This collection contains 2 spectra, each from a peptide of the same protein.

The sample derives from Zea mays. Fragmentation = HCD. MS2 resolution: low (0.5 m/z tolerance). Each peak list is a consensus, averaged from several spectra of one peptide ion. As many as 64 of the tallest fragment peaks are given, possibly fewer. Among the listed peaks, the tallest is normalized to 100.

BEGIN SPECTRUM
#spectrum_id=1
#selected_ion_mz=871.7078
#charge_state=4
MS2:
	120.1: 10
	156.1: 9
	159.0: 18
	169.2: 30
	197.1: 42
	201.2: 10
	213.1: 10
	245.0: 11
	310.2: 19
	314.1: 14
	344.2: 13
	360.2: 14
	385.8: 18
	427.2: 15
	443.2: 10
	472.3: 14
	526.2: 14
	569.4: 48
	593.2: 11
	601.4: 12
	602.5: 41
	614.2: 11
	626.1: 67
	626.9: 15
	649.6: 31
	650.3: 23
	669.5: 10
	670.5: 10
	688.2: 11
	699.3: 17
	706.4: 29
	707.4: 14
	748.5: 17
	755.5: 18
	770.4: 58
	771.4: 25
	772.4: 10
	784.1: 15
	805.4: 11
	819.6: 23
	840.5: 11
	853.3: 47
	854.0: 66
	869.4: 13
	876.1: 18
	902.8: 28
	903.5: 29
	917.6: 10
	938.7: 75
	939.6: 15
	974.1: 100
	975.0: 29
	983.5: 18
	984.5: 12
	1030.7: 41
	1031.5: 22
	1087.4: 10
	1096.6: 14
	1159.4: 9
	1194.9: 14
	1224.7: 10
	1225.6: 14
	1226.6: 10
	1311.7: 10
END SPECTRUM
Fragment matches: y_1 = 156.1, y_2 = 213.1, y_3 = 314.1, y_4 = 427.2, y_5 = 526.2, y_7 = 770.4, y_7++ = 385.8, y_8 = 869.4, y_9 = 983.5, y_10 = 1096.6, y_12 = 1224.7, y_13 = 1311.7, y_17++ = 840.5, b_2 = 197.1, b_3 = 310.2, b_6 = 669.5, b_16++ = 853.3, b_17++ = 902.8, b_17+++ = 602.5, b_18++ = 938.7, b_18+++ = 626.1, b_19++ = 974.1, b_19+++ = 649.6, b_20++ = 1030.7, b_21++ = 1087.4, b_23++ = 1159.4, b_24++ = 1194.9, a_2 = 169.2, y_7 13C = 771.4, y_9 13C = 984.5
Match: PVLPYVIHGHYADAGDVAALLSGALNVPM(+15.99)VLTGH
Match probability: 99%

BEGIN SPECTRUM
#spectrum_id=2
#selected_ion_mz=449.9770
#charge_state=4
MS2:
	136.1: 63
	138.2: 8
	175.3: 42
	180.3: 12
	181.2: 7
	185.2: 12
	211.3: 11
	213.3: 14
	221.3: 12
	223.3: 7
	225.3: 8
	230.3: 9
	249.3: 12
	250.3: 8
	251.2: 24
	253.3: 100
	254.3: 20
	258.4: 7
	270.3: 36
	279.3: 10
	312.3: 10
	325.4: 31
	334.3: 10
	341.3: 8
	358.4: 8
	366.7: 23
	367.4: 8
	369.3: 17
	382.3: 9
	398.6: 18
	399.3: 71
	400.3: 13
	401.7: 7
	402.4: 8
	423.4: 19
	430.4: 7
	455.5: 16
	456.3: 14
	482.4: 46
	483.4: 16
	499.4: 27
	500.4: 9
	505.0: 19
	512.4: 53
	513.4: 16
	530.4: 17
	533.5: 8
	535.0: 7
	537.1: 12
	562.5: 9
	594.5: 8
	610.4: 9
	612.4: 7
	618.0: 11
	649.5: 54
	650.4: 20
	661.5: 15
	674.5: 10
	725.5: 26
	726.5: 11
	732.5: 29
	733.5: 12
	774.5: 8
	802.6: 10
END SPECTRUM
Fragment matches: y_1 = 175.3, y_2 = 312.3, y_3 = 399.3, y_4 = 512.4, y_5 = 649.5, y_5++ = 325.4, y_7++ = 455.5, y_8++ = 537.1, y_8+++ = 358.4, y_9++ = 594.5, b_2 = 270.3, b_3 = 367.4, b_4 = 482.4, b_5 = 610.4, b_6 = 725.5, y_3-NH3 = 382.3, b_2-NH3 = 253.3, immonium Y = 136.1, y_3 13C = 400.3, b_4 13C = 483.4, y_4 13C = 513.4, y_5 13C = 650.4, b_6 13C = 726.5
Match: LRPDQDYLM(+15.99)HISHR
Match probability: 99%

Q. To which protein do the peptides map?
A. Sucrose-phosphate synthase (SPS, P31927).

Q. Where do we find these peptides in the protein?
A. PVLPYVIHGHYADAGDVAALLSGALNVPMVLTGH (312-345), LRPDQDYLMHISHR (872-885).

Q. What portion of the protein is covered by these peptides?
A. They account for 48 of the protein's 1068 residues (4%).